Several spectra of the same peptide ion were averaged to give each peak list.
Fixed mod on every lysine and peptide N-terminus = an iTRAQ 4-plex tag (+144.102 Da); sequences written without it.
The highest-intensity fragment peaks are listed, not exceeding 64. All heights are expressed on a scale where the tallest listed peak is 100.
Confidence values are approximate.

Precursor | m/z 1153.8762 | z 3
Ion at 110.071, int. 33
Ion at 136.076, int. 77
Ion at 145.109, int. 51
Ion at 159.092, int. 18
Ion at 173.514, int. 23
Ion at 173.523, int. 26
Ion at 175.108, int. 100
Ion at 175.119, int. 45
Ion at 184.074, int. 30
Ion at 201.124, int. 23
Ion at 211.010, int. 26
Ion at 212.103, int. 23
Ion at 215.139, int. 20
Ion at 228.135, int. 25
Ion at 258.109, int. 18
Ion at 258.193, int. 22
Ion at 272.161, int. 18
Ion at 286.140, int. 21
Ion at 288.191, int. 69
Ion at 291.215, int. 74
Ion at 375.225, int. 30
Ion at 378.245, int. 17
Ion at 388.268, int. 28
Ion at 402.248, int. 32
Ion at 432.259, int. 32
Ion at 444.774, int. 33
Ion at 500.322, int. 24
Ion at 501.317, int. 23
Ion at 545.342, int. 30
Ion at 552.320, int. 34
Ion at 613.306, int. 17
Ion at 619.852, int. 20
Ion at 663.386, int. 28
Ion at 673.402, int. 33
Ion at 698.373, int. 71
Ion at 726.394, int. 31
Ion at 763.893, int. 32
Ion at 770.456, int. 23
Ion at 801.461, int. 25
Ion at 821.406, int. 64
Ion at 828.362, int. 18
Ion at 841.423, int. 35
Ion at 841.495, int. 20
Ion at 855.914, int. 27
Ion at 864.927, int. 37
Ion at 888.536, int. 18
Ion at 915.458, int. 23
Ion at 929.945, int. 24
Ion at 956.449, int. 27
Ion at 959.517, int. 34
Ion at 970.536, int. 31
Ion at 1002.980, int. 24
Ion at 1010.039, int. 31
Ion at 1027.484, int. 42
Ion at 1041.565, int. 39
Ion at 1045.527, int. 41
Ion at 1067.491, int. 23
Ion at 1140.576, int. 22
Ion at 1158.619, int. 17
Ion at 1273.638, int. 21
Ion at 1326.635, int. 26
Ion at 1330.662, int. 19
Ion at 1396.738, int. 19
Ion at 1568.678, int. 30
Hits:
#1 GSLVKDSQYEMDSEFEGELADDLAGFYR (99%)
Mods: only the fixed ones
Formula: C146[13C]6H227N35[15N]2O53S
Calculated mass: 3458.6068 Da
Cleavages seen: 17 of 27
Residues the ladder does not order: G1-L3, K5-D6, S7-Q8, Y9-E10, E14-F15, G17-E18, A24-Y27
Fragment assignments: 136.076 (Y immonium); 145.109 (cleaved tag); 175.119 (y1); 402.248 (b3); 444.774 (b6²⁺); 501.317 (b4); 552.320 (b8²⁺); 613.306 (y5); 698.373 (b10²⁺); 726.394 (y6); 763.893 (b11²⁺); 821.406 (b12²⁺); 841.423 (y7); 855.914 (b13-H2O²⁺); 864.927 (b13²⁺); 888.536 (b6); 956.449 (y8); 1002.980 (b15²⁺); 1027.484 (y9); 1067.491 (b16²⁺); 1140.576 (y10); 1326.635 (y12)

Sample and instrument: This one is from Plasmodium falciparum. Ion dissociation was performed by HCD.